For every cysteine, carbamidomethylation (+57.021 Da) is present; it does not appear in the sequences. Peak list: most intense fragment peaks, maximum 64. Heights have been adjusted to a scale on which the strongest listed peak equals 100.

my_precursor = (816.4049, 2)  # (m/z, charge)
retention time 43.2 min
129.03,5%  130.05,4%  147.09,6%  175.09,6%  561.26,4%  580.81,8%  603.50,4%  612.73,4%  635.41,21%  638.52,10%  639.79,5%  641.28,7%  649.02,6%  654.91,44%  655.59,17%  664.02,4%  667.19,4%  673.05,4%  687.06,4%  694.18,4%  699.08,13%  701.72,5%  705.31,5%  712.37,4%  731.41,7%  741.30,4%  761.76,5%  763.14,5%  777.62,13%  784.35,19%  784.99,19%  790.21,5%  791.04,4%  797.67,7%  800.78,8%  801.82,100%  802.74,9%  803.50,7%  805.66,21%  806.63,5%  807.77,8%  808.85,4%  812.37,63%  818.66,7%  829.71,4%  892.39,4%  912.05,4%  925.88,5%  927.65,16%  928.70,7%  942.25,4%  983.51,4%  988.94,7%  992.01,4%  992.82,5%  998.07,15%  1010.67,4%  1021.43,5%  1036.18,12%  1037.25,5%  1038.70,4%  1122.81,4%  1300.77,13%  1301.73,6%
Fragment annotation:
147.09: y1+ +K
927.65: y7+
705.31: b6+
784.35: b7-H2O+
807.77: p-H2O++
928.70: y7+ 13C
Potential peptides: {"FSM[Oxidation]EGHPLRDWIK": "confident"}
Elemental formula: C74H110N20O20S; Calculated mass: 1630.7926 Da; Explained intensity: 9%; Bonds covered: 2 of 12; Residues the ladder does not order: F1-H6, P7-I12

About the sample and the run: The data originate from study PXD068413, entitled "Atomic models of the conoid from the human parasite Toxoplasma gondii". Organism(s): Toxoplasma gondii. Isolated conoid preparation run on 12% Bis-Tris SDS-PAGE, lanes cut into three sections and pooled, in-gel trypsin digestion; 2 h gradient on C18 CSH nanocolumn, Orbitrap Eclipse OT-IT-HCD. Digestion of the proteins employed trypsin. The data come from Orbitrap Eclipse. Expect fragment mass errors of up to 0.5 m/z.